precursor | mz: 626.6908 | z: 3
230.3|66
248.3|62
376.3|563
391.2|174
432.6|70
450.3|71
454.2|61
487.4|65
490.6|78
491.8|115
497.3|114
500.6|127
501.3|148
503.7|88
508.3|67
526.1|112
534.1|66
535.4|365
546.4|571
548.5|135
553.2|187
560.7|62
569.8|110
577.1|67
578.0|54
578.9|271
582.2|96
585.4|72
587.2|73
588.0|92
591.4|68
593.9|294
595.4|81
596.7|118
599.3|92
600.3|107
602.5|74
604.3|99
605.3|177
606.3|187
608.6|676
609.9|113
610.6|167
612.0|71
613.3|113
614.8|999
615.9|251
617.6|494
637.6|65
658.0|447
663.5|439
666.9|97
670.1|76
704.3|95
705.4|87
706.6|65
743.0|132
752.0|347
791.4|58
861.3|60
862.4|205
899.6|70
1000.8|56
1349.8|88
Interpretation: (+229.16)-VVGEDVATSSSAK(+42.01)K(+229.16) - almost certain, 99%
Elemental formula: C75[13C]8H142N18[15N]2O28 | Theoretical neutral mass: 1877.0512 Da | Intensity explained: 48% | Measured neutral mass: 1877.051 Da | Order taken from the database: V1-E4, D5-V6
Peaks accounted for:
- 376.3: y1
- 546.4: y2
- 617.6: y3
- 791.4: y5
- 490.6: y7^2+
- 526.1: y8^2+
- 614.8: b4
- 899.6: b7
- 450.3: b7^2+
- 1000.8: b8
- 588.0: b10^2+
- 666.9: b12^2+
- 752.0: b13^2+
- 491.8: b8-H2O^2+
- 535.4: b9-H2O^2+
- 578.9: b10-H2O^2+
- 658.0: b12-H2O^2+
- 743.0: b13-H2O^2+
- 615.9: b4 isotope

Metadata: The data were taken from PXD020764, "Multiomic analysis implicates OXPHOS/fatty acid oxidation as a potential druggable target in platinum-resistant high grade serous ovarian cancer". The sample is from Homo sapiens. Sample details: material: cells; health: high grade serous ovarian cancer; extract: acetyl-lysine peptide enrichment (acetylome); multiplexed conditions: cell line pairs (platinum-sensitive and resistant), carboplatin 8 h, 24 h or vehicle, plus bridge channel. Digestion protease: trypsin. Instrument used: Orbitrap Fusion. Fragmentation used: CID. Fragment tolerance: 0.5 m/z.